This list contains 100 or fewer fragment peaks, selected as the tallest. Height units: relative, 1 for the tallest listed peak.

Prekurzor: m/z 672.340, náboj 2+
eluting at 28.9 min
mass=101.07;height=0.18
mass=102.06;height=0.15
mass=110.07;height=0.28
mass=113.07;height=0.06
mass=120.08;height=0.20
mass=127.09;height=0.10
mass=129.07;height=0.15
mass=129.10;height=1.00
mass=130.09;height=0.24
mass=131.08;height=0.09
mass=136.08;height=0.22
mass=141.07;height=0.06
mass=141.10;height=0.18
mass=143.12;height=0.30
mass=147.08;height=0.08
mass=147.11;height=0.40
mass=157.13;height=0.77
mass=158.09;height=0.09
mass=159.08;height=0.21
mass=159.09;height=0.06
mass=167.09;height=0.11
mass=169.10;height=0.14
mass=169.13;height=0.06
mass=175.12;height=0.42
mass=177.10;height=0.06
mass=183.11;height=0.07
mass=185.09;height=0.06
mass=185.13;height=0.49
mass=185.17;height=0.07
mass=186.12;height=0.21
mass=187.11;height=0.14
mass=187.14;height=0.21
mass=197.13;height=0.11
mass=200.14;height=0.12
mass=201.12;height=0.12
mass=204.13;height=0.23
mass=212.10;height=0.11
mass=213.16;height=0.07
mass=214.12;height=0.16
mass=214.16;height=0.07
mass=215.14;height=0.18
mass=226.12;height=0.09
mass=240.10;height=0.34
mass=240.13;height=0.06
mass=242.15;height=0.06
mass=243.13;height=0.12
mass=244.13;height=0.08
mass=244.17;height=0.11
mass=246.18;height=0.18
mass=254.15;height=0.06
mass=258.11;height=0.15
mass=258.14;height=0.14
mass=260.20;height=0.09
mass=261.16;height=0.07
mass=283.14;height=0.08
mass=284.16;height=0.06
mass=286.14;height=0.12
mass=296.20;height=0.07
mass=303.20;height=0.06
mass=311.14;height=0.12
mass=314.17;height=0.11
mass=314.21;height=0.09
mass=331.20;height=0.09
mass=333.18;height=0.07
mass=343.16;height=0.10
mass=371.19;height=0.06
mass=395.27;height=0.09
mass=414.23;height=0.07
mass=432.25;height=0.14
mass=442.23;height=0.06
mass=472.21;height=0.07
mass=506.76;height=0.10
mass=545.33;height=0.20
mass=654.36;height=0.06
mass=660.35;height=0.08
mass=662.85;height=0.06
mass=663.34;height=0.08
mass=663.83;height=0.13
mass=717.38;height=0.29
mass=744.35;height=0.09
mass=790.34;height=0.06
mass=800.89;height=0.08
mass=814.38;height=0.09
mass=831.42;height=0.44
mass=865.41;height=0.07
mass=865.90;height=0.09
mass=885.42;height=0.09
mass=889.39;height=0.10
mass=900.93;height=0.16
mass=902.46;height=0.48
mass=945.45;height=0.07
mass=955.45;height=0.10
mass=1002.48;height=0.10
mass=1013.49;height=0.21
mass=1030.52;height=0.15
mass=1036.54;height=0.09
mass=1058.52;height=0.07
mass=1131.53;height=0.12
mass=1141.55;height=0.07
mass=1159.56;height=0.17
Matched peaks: 147.11 = y(1), 246.18 = y(2), 432.25 = y(3), 545.33 = y(4), 717.38 = y(6), 831.42 = y(7), 902.46 = y(8), 1030.52 = y(9), 1159.56 = y(10), 185.13 = b(2), 314.17 = b(3), 442.23 = b(4), 129.10 = y(1)-H2O, 130.09 = y(1)-NH3, 414.23 = y(3)-H2O, 885.42 = y(8)-NH3, 1013.49 = y(9)-NH3, 506.76 = y(9)-H2O++, 1141.55 = y(10)-H2O, 157.13 = a(2), 663.34 = precursor-H2O++, 663.83 = precursor-NH3++, 286.14 = internal GDL, 371.19 = internal LEQ, 101.07 = imm(Q), 102.06 = imm(E)
What it could be: {"ALEQANGDLE(cam)VK": "75%", "something else": "25%"}
Observed mass: 1342.665 Da

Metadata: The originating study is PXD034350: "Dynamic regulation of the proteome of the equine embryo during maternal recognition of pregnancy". Sample organism: Equus caballus. Experimental condition: material: embryo (conceptus). The protein sample was treated with trypsin for digestion. Tandem mass spectra were obtained on Q Exactive HF by means of HCD fragmentation.